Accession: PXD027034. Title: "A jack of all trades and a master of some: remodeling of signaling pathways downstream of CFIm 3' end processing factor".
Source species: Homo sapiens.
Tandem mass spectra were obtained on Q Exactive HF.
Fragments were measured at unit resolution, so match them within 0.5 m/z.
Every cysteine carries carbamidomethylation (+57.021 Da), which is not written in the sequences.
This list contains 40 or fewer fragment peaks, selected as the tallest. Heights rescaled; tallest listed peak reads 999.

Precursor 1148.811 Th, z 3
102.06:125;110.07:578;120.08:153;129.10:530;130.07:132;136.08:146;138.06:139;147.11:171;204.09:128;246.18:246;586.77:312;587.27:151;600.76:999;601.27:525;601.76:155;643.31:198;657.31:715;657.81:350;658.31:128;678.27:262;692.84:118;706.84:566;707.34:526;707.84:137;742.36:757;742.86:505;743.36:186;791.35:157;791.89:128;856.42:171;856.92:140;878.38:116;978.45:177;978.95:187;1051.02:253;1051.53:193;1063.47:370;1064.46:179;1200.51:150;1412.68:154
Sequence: none found